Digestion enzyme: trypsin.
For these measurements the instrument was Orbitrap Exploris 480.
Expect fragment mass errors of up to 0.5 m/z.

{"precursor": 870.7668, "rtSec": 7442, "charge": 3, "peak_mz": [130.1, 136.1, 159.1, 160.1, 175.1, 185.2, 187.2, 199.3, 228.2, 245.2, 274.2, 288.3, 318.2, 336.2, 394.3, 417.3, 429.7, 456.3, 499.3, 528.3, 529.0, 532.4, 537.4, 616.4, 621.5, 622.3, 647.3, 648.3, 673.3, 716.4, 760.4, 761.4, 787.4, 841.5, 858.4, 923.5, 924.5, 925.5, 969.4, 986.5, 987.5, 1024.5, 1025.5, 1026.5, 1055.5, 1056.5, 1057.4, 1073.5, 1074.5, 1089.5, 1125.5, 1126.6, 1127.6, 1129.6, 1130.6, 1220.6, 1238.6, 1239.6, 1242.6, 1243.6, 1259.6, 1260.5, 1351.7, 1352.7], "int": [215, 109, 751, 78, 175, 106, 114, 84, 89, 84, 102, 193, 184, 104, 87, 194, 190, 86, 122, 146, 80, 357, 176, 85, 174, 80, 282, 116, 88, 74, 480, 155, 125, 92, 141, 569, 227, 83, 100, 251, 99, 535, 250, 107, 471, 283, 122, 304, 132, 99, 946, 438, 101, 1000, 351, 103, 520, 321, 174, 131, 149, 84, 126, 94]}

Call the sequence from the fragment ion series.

Precursor m/z 870.7668, charge 3+, neutral mass 2609.279 Da.

y ladder from the C-terminus, baseline water + proton = 19.018:
y1 175.1: +156.1 = R
y2 288.3: +113.2 = L/I
y3 417.3: +129.0 = E
y4 532.4: +115.1 = D
y5 647.3: +114.9 = D
y6 760.4: +113.1 = L/I
y7 923.5: +163.1 = Y
y8 1024.5: +101.0 = T
y9 1125.5: +101.0 = T
y10 1238.6: +113.1 = L/I
y11 1351.7: +113.1 = L/I
End of the y ladder to MH+: 1258.6 = a gap, left open

b ions: N-terminus first, starting mass one proton (1.007):
b2 245.2: +244.2 = a gap that may be D + E, or F + P, or L/I + M, or M(+15.99) + P (this step gives no order)
b ion 673.3: +428.1 = a gap, left open
b ion 787.4: +114.1 = N
b ion 858.4: +71.0 = A
b ion 986.5: +128.1 = K/Q
b ion 1073.5: +87.0 = S
b ion 1259.6: +186.1 = W

What the steps support is [gap 244.2][gap 428.1]NA(K/Q)SWLLTTYLDDELR; they leave the rest open. Read L as L or I.

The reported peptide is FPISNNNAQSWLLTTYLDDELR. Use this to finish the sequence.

FP accounts for the 244.2 gap (calc. 244.121).
ISNN accounts for the 428.1 gap (calc. 428.202).
The peptide's calculated mass is 2609.276 Da.

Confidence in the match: 99%
Interpreted peaks: y9 at 1125.5; immonium W at 159.1; y7 at 923.5; y8 at 1024.5; y10 at 1238.6; y6 at 760.4; b10-H2O at 1055.5; y9 isotope at 1126.6; y4 at 532.4; y10 isotope at 1239.6; b10 at 1073.5; y5 at 647.3; b9 at 986.5; y8 isotope at 1025.5; y7 isotope at 924.5; y3 at 417.3; y2 at 288.3; b10++ at 537.4; y1 at 175.1; b11-NH3 at 1242.6; b11-H2O++ at 621.5; y6 isotope at 761.4; b11 at 1259.6; b8 at 858.4; b10 isotope at 1074.5; b11-NH3 isotope at 1243.6; y11 at 1351.7; b7 at 787.4; y5 isotope at 648.3; immonium Y at 136.1; y10-H2O at 1220.6; y16++ or b9-NH3 at 969.4; b9 isotope at 987.5; y11 isotope at 1352.7; b8-NH3 at 841.5; b6 at 673.3; b7++ at 394.3; b2 at 245.2; b11 isotope at 1260.5